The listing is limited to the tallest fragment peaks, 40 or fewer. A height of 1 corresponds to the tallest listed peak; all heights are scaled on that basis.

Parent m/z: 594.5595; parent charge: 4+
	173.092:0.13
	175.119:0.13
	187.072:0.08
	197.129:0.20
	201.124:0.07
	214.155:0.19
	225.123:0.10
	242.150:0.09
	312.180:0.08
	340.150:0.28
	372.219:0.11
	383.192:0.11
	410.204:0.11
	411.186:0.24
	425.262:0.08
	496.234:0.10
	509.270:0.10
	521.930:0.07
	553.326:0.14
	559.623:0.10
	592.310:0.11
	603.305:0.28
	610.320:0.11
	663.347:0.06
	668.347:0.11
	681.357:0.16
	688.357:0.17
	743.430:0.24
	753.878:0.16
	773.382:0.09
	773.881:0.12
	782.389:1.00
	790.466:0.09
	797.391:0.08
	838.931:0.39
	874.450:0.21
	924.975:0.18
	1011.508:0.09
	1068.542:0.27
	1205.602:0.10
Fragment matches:
y1+ +R: 175.119
y2+ +H: 312.180
y3+ +L: 425.262
y4+ +Q: 553.326
y5+ +D: 668.347
y6+ +E: 797.391
y9+ +GTL: 1068.542
y10+ +H: 1205.602
y10++: 603.305
y12++ +GL: 688.357
y13++ +M: 753.878
y14++ +G: 782.389
y14+++: 521.930
y15++ +I: 838.931
y15+++: 559.623
y16++ +A: 874.450
y17++ +T: 924.975
b2+ +QL: 242.150
y14-H2O++: 773.382
y14-NH3++: 773.881
b2-NH3+: 225.123
b3-NH3+: 340.150
b4-H2O+: 410.204
b4-NH3+: 411.186
b5-H2O+: 509.270
b6-H2O+: 610.320
b7-H2O+: 681.357
a2+: 214.155
internal TA: 173.092
internal DA: 187.072
internal VT: 201.124
Peptide call: QLDAVTAIGMGLHGTLEDQLHR (almost certain, 99%)
PTMs: none
Chemical formula: C101H167N31O33S
Calculated mass: 2374.2063 Da
Explained intensity: 83%
Backbone bonds with an ion: 15 of 21
From protein: Alpha-actinin, sarcomeric (PSYICH_LOCUS5733, A0A9P0CRR4)
Residues: 696-717
Organism: Psylliodes chrysocephalus
Residues the ladder does not order: Q1-L2, D3-V5, G11-L12, G14-L16

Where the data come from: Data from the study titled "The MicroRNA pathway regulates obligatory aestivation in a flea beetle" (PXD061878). The sample under study is from Psylliodes chrysocephalus. The sample: material: whole body, adult females (pool of 4). Protein cleavage by trypsin. Spectra from Q Exactive, fragmentation method HCD.